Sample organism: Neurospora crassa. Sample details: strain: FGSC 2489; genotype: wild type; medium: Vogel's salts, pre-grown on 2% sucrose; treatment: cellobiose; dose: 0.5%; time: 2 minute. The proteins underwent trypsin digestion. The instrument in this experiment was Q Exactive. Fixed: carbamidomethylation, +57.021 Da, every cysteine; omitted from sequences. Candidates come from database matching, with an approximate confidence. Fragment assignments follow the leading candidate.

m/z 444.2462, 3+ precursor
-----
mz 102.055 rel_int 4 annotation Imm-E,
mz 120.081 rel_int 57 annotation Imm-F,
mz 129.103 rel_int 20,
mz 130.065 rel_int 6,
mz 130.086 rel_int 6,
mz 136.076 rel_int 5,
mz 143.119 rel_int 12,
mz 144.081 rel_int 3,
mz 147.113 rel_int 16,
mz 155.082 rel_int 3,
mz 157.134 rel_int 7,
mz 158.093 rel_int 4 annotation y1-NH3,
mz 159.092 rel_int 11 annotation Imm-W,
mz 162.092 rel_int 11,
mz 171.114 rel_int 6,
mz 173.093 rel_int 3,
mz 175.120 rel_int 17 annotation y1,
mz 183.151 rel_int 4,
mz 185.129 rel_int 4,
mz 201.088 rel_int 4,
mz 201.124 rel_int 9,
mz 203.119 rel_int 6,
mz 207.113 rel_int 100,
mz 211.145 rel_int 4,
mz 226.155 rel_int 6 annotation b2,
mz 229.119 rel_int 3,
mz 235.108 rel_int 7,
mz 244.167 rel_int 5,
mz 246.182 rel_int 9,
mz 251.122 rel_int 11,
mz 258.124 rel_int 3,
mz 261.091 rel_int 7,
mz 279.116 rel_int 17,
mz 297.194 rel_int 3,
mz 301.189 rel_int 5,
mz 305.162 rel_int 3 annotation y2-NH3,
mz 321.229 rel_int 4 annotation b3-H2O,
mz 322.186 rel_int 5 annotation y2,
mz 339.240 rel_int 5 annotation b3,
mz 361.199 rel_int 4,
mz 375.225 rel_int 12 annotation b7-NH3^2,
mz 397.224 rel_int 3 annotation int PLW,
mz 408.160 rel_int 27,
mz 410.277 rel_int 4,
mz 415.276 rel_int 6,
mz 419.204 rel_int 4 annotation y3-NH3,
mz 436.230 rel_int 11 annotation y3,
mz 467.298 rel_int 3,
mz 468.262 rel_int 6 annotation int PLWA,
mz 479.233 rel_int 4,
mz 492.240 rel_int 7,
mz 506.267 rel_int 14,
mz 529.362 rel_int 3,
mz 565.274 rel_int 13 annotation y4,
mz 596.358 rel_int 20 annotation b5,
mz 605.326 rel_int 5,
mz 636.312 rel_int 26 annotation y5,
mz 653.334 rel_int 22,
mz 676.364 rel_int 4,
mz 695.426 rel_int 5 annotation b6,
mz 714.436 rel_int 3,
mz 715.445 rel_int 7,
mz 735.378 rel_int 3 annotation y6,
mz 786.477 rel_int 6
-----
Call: KPLWAVAENFR
Match confidence: very high
Next best: none in contention
Formula: C63H95N17O15; Monoisotopic mass: 1329.7194 Da; Explained intensity: 34%; Backbone bonds with an ion: 8 of 10; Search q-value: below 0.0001; From protein: NAD-binding Rossmann fold oxidoreductase (NCU09794, Q7S5Z9); Species: Neurospora crassa